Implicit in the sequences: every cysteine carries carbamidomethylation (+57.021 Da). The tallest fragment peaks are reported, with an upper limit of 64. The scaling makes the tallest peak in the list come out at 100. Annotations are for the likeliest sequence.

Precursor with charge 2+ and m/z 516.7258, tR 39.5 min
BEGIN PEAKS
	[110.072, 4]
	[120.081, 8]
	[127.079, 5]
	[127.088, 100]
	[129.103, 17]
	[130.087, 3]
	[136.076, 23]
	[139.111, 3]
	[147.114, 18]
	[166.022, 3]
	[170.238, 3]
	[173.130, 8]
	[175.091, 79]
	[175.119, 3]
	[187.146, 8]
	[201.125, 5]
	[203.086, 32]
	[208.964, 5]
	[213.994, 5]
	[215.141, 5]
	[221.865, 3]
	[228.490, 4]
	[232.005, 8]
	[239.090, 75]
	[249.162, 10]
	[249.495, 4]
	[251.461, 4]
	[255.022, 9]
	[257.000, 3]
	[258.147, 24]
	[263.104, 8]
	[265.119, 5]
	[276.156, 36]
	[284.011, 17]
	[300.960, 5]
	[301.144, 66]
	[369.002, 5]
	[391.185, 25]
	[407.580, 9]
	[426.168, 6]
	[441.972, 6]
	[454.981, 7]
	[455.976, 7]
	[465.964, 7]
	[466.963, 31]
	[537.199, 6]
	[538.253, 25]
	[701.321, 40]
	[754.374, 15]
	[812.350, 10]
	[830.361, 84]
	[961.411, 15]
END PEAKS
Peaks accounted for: 147.114 [y(1) +K], 276.156 [y(2) +E], 391.185 [y(3) +D], 538.253 [y(4) +F], 701.321 [y(5) +Y], 830.361 [y(6) +E], 961.411 [y(7) +M], 203.086 [b(2) +AM], 129.103 [y(1)-H2O], 130.087 [y(1)-NH3], 258.147 [y(2)-H2O], 812.350 [y(6)-H2O], 175.091 [a(2)], 263.104 [int(FD)], 426.168 [int(YFD)], 120.081 [immonium F], 136.076 [immonium Y]
Best hit: AMEYFDEK
ID confidence: almost certain, 99%
Mods: none
Mass error: +9.7 ppm
From protein: F-box only protein 28 (FBXO28, Q9NVF7)
Protein positions: 207-214
Measured neutral mass: 1031.437 Da

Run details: Taxonomy: Homo sapiens. Note that fragmentation was by HCD.